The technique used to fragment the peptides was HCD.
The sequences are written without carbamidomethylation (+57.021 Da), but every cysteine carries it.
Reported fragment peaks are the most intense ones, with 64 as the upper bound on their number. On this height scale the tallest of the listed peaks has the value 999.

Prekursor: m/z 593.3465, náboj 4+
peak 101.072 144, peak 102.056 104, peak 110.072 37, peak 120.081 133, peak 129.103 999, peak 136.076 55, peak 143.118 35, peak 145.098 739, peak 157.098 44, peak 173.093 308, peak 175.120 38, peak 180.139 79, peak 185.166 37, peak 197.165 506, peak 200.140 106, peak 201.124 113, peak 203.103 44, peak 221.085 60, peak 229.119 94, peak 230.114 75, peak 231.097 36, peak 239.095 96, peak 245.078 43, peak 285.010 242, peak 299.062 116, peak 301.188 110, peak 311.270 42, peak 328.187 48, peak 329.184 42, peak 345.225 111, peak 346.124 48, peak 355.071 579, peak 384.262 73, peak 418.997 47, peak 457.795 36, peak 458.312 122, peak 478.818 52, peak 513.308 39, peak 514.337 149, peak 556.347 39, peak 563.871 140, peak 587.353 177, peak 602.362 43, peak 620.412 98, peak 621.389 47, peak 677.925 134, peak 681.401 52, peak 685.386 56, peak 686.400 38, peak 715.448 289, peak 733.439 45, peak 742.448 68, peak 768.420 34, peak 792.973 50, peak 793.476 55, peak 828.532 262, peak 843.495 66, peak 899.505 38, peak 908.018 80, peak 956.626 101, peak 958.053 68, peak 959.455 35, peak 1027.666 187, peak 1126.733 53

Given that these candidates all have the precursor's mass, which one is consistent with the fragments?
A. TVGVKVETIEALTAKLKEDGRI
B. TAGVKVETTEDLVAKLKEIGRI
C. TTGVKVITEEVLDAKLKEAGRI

Chosen: B (TAGVKVETTEDLVAKLKEIGRI).

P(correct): 99%
Fragment matches: immonium E 102.056, internal GV-CO 129.103, a2 145.098, internal GV 157.098, b2 173.093, internal AK 200.140, internal VE-CO 201.124, internal TT 203.103, internal VE 229.119, b3 230.114, internal ET 231.097, internal ED 245.078, a4 301.188, internal DLV 328.187, b4 329.184, y3 345.225, internal TED 346.124, internal GVKV 384.262, y4 458.312, y8 2+ 478.818, y9 2+ 514.337, b6 556.347, y10 2+ 563.871, y5 587.353, y11 2+ 620.412, y12 2+ 677.925, y18 3+ 681.401, b7 685.386, y6 715.448, y20 3+ 733.439, y13 2+ 742.448, b8-H2O 768.420, y14 2+ 792.973, y14 2+ isotope 793.476, y7 828.532, y15 2+ 843.495, y16-NH3 2+ 899.505, y16 2+ 908.018, y8 956.626, y9 1027.666, y10 1126.733